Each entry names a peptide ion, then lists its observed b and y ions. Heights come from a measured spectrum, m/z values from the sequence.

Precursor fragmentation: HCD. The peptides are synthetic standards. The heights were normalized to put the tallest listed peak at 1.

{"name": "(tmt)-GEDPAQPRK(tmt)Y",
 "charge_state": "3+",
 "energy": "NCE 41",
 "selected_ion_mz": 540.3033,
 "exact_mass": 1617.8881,
 "peakList": [[182.081,0.020,"y(1)"],[287.192,0.030,"b(1)"],[396.750,0.040,"y(4)++"],[416.234,0.110,"b(2)"],[496.298,0.020,"y(6)++"],[531.261,1.000,"b(3)"],[539.339,0.090,"y(2)"],[540.785,0.020,"b(8)++"],[544.824,0.940,"y(7)++"],[602.338,0.020,"y(8)++"],[628.314,0.040,"b(4)"],[699.351,0.140,"b(5)"],[792.493,0.040,"y(4)"],[827.410,0.060,"b(6)"],[991.589,0.010,"y(6)"],[1088.641,0.020,"y(7)"]]}

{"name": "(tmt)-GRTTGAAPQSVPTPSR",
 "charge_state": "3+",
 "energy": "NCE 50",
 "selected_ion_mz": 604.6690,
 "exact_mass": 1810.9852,
 "peakList": [[175.119,1.000,"y(1)"],[180.106,0.016,"y(3)++"],[222.150,0.111,"b(2)++"],[262.151,0.095,"y(2)"],[272.674,0.032,"b(3)++"],[287.192,0.143,"b(1)"],[323.198,0.032,"b(4)++"],[351.708,0.222,"b(5)++"],[359.204,0.714,"y(3)"],[387.227,0.397,"b(6)++"],[422.746,0.587,"b(7)++"],[443.293,0.111,"b(2)"],[460.251,0.175,"y(4)"],[471.272,0.349,"b(8)++"],[535.301,0.428,"b(9)++"],[557.304,0.984,"y(5)"],[578.817,0.095,"b(10)++"],[645.388,0.032,"b(4)"],[656.373,0.143,"y(6)"],[702.410,0.302,"b(5)"],[743.405,0.333,"y(7)"],[773.447,0.524,"b(6)"],[844.484,0.444,"b(7)"],[871.463,0.143,"y(8)"],[941.537,0.032,"b(8)"],[968.516,0.127,"y(9)"],[1039.553,0.016,"y(10)"],[1069.595,0.048,"b(9)"],[1156.627,0.032,"b(10)"],[1167.612,0.016,"y(12)"],[1268.659,0.016,"y(13)"]]}

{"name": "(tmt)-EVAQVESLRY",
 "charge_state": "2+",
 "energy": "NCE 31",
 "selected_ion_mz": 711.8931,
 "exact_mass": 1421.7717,
 "peakList": [[182.081,0.040,"y(1)"],[338.182,0.070,"y(2)"],[359.213,0.720,"b(1)"],[451.266,0.050,"y(3)"],[458.281,0.500,"b(2)"],[529.318,0.400,"b(3)"],[538.298,0.650,"y(4)"],[621.356,1.000,"b(9)++"],[657.377,0.870,"b(4)"],[667.341,0.160,"y(5)"],[756.445,0.580,"b(5)"],[766.409,0.220,"y(6)"],[885.488,0.920,"b(6)"],[894.468,0.250,"y(7)"],[965.505,0.700,"y(8)"],[972.520,0.470,"b(7)"],[1064.573,0.740,"y(9)"],[1085.604,0.150,"b(8)"]]}

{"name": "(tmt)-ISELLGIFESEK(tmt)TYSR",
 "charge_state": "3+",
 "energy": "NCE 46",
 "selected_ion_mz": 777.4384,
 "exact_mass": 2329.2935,
 "peakList": [[175.119,0.280,"y(1)"],[262.151,0.060,"y(2)"],[343.254,0.340,"b(1)"],[425.214,0.070,"y(3)"],[430.286,0.260,"b(2)"],[442.264,0.050,"y(5)++"],[526.262,0.080,"y(4)"],[550.301,0.040,"y(7)++"],[559.329,1.000,"b(3)"],[672.413,0.620,"b(4)"],[785.497,0.210,"b(5)"],[842.518,0.550,"b(6)"],[883.520,0.060,"y(5)"],[955.603,0.080,"b(7)"],[1099.594,0.110,"y(7)"],[1228.637,0.050,"y(8)"],[1231.714,0.020,"b(9)"],[1375.706,0.100,"y(9)"],[1488.790,0.020,"y(10)"],[1545.811,0.080,"y(11)"],[1658.895,0.020,"y(12)"]]}

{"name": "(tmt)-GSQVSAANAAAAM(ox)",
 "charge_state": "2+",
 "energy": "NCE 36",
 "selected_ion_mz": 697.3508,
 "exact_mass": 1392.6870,
 "peakList": [[166.053,1.000,"y(1)"],[237.090,0.822,"y(2)"],[287.192,0.032,"b(1)"],[308.127,0.194,"y(3)"],[374.224,0.032,"b(2)"],[379.165,0.048,"y(4)"],[502.282,0.258,"b(3)"],[601.351,0.468,"b(4)"],[688.383,0.387,"b(5)"],[759.420,0.403,"b(6)"],[830.457,0.403,"b(7)"],[944.500,0.419,"b(8)"],[1015.537,0.371,"b(9)"],[1086.574,0.339,"b(10)"],[1157.611,0.161,"b(11)"],[1228.648,0.016,"b(12)"]]}

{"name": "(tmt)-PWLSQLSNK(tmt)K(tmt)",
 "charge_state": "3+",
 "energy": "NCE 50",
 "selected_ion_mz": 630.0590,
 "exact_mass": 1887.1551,
 "peakList": [[327.223,0.110,"b(1)"],[376.276,0.730,"y(1)"],[513.302,1.000,"b(2)"],[626.386,0.480,"b(3)"],[713.418,0.320,"b(4)"],[733.534,0.110,"y(2)"],[781.477,0.030,"y(9)++"],[841.477,0.210,"b(5)"],[847.577,0.070,"y(3)"],[934.609,0.170,"y(4)"],[954.561,0.060,"b(6)"],[1047.693,0.040,"y(5)"],[1262.783,0.030,"y(7)"]]}